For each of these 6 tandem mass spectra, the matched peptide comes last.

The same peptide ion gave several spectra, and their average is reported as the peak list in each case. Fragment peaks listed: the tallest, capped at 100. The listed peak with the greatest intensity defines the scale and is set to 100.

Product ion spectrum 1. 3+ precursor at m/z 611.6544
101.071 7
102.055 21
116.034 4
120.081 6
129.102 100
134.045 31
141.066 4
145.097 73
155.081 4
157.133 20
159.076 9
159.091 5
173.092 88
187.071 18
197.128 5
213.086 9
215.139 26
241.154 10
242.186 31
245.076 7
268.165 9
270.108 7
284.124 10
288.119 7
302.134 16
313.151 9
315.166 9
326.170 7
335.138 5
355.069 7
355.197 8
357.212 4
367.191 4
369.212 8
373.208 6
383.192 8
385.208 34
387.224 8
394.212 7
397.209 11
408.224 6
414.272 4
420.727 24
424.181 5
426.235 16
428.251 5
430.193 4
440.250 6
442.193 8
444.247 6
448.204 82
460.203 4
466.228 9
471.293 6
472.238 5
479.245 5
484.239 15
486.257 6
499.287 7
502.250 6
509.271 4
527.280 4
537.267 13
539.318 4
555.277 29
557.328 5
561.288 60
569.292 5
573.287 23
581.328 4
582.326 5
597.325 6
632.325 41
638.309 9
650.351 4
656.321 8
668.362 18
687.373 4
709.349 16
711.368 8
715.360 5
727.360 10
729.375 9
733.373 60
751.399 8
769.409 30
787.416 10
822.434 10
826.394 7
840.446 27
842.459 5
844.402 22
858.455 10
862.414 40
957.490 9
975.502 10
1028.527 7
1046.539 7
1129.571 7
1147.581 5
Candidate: TAIESALTALETALKGED
Reliability: very strong, 98%
Other candidates: none
Fragment matches: 102.055 = E immonium; 116.034 = y1-H2O; 134.045 = y1; 141.066 = internal SA-H2O; 145.097 = a2; 155.081 = b2-H2O; 159.076 = internal SA; 173.092 = b2; 187.071 = internal GE; 197.128 = internal LT-H2O; 215.139 = internal LT; 242.186 = internal LK; 245.076 = y2-H2O; 268.165 = b3-H2O; 270.108 = internal ESA-H2O; 284.124 = internal ETA-H2O; 288.119 = internal ESA; 302.134 = internal ETA; 315.166 = internal KGE; 357.212 = internal ALTA; 367.191 = y7^2+; 373.208 = internal SALT; 397.209 = b4-H2O; 414.272 = internal TALK; 428.251 = internal LKGE; 430.193 = y4-H2O; 448.204 = y4; 479.245 = y9-H2O^2+; 484.239 = b5-H2O; 502.250 = b5; 555.277 = b6-H2O; 561.288 = y5; 573.287 = b6; 632.325 = y6; 668.362 = b7-H2O; 715.360 = y7-H2O; 733.373 = y7; 769.409 = b8-H2O; 787.416 = b8; 840.446 = b9-H2O; 844.402 = y8-H2O; 858.455 = b9; 862.414 = y8; 957.490 = y9-H2O; 975.502 = y9; 1028.527 = y10-H2O; 1046.539 = y10; 1129.571 = y11-H2O; 1147.581 = y11

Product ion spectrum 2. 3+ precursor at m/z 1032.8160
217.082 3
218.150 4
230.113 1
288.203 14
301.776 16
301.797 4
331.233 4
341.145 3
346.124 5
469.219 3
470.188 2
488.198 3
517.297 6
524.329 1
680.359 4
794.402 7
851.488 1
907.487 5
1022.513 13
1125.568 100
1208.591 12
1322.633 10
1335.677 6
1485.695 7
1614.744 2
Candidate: SYAQGFSQLRAASDEYNWDLNYGEIAK
Reliability: strong, 90%
Other candidates: none
Fragment matches: 218.150 = y2; 230.113 = internal AAS; 331.233 = y3; 517.297 = y5; 680.359 = y6; 794.402 = y7; 907.487 = y8; 1022.513 = y9; 1208.591 = y10; 1322.633 = y11; 1485.695 = y12; 1614.744 = y13

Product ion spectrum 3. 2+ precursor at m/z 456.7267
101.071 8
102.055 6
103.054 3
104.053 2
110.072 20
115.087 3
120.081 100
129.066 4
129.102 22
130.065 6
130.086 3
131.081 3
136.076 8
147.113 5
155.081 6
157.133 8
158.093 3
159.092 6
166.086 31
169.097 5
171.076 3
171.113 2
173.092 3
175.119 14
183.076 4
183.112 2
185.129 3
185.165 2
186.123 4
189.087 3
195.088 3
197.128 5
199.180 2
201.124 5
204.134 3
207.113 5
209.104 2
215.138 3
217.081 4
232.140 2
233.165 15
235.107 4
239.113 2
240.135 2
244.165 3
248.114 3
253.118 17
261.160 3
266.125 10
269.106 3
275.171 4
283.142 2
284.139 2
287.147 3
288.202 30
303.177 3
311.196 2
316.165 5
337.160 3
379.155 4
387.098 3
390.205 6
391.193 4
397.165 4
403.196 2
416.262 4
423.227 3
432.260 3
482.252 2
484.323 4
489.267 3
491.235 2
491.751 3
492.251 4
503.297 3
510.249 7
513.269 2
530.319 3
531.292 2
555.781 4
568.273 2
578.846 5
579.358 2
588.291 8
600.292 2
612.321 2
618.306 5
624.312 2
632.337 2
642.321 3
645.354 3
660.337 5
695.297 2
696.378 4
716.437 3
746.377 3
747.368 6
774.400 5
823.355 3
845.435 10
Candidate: TDKPAFSF
Reliability: very strong, 99%
Other candidates: none
Fragment matches: 120.081 = F immonium; 166.086 = y1; 189.087 = a2; 217.081 = b2; 235.107 = y2-H2O; 253.118 = y2; 316.165 = internal PAF; 403.196 = internal PAFS; 513.269 = b5; 568.273 = y5; 632.337 = a6; 642.321 = b6-H2O; 660.337 = b6; 696.378 = y6; 747.368 = b7

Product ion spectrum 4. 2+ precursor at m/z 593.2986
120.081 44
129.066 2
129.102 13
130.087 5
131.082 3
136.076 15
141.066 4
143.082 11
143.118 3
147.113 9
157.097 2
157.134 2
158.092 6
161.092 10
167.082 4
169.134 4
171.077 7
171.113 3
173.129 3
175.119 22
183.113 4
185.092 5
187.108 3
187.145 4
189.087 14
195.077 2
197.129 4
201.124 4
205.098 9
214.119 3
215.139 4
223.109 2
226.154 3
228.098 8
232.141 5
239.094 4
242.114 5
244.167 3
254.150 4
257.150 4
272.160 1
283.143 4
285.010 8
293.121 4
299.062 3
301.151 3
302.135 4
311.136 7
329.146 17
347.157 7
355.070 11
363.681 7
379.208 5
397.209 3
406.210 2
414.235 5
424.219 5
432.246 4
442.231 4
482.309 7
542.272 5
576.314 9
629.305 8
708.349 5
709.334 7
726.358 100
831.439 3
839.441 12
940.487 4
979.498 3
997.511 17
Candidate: STGTLPSYFGR
Reliability: very strong, 99%
Other candidates: none
Fragment matches: 120.081 = F immonium; 136.076 = Y immonium; 157.097 = internal PS-CO; 158.092 = y1-NH3; 161.092 = a2; 167.082 = internal PS-H2O; 171.077 = b2-H2O; 175.119 = y1; 185.092 = internal PS; 187.145 = internal TL-CO; 189.087 = b2; 197.129 = internal TL-H2O; 205.098 = internal FG; 215.139 = internal TL; 228.098 = b3-H2O; 232.141 = y2; 254.150 = internal GTL-H2O; 272.160 = internal GTL; 283.143 = internal YF-CO; 311.136 = internal YF; 329.146 = b4-H2O; 347.157 = b4; 363.681 = y6^2+; 379.208 = y3; 442.231 = b5-H2O; 542.272 = y4; 629.305 = y5; 708.349 = y6-H2O; 709.334 = y6-NH3; 726.358 = y6; 839.441 = y7; 940.487 = y8; 979.498 = y9-H2O; 997.511 = y9

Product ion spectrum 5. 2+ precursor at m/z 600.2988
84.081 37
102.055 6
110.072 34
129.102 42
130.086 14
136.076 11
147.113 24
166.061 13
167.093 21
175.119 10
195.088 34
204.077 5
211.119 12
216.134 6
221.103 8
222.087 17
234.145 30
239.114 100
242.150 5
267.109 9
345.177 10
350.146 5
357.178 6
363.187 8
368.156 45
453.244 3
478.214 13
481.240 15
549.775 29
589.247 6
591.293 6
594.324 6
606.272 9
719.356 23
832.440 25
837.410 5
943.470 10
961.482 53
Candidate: THEILQDESK
Reliability: very strong, 99%
Other candidates: none
Fragment matches: 84.081 = K-NH3 immonium; 102.055 = E immonium; 110.072 = H immonium; 129.102 = y1-H2O; 130.086 = y1-NH3; 147.113 = y1; 211.119 = a2; 216.134 = y2-H2O; 221.103 = b2-H2O; 234.145 = y2; 239.114 = b2; 242.150 = internal LQ; 267.109 = internal HE; 345.177 = y3-H2O; 350.146 = b3-H2O; 357.178 = internal LQD; 363.187 = y3; 368.156 = b3; 453.244 = a4; 478.214 = y4; 481.240 = b4; 549.775 = y9^2+; 589.247 = y5-NH3; 591.293 = p-H2O^2+; 594.324 = b5; 606.272 = y5; 719.356 = y6; 832.440 = y7; 837.410 = b7; 943.470 = y8-H2O; 961.482 = y8

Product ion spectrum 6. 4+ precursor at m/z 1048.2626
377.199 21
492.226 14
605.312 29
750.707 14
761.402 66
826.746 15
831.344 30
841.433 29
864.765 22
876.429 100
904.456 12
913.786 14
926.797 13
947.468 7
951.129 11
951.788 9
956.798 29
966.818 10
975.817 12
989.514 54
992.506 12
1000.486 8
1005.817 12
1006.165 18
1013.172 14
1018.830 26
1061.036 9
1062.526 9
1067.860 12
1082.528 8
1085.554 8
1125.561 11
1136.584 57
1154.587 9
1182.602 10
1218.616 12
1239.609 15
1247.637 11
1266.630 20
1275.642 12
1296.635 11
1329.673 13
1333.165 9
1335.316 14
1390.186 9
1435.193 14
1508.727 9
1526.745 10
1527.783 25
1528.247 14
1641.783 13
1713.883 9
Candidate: SVPAIFLDRDGTINVDHGYVHEIDNFEFIDGVIDAMR
Reliability: strong, 90%
Other candidates: none
Fragment matches: 377.199 = y3; 492.226 = y4; 605.312 = y5; 761.402 = y7; 876.429 = y8; 926.797 = b25^3+; 975.817 = b26^3+; 989.514 = y9; 1018.830 = b27^3+; 1067.860 = b28^3+; 1085.554 = b20^2+; 1136.584 = y10; 1154.587 = b11-NH3; 1218.616 = b22^2+; 1247.637 = y11-H2O; 1266.630 = b23-NH3^2+; 1335.316 = y35^3+; 1508.727 = y13-H2O; 1526.745 = y13; 1641.783 = y14; 1713.883 = b16

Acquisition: organism=Escherichia coli. Fragment ions were generated by HCD.